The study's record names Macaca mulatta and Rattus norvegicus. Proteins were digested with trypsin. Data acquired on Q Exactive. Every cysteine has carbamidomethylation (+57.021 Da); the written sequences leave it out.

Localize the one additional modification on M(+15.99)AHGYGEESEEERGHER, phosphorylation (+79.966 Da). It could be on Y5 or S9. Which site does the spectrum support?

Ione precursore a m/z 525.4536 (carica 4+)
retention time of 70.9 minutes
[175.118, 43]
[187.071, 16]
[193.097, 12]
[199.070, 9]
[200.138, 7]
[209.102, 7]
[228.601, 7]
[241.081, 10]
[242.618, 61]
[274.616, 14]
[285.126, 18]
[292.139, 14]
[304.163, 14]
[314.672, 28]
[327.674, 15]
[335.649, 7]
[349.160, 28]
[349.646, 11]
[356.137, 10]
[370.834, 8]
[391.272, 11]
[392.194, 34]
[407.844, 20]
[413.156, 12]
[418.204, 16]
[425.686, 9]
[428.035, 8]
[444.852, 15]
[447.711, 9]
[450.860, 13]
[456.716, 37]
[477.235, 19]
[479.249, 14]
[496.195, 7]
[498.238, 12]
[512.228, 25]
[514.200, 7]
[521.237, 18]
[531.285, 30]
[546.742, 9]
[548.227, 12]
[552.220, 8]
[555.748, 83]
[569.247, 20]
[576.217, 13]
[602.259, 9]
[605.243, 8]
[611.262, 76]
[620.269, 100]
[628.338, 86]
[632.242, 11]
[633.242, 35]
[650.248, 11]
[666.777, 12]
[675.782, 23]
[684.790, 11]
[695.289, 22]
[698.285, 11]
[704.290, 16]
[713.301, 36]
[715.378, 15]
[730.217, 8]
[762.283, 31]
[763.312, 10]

The modified residue is S9: M(+15.99)AHGYGEES(+79.97)EEERGHER. b5 at 576.217, b6 at 633.242 and b7 at 762.283 will fit S9 but will not fit Y5.

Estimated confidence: firm, 99%
Annotated peaks:
ion	m/z
y10-H3PO4++	620.269
y9-H3PO4++	555.748
y1	175.118
y7++	456.716
y12-H3PO4++	713.301
b6	633.242
y6++	392.194
b7	762.283
b4-CH4SO	349.160
y8-H2O++	512.228
b6-CH4SO	569.247
y8++	521.237
internal-GE	187.071
y5++	327.674
y2	304.163
b3-CH4SO	292.139
b5	576.217
y4	498.238
b4	413.156
a5	548.227
b7-CH4SO	698.285
y11-H3PO4++	684.790
b3	356.137
y7-H2O++	447.711
a6	605.243
internal-AH	209.102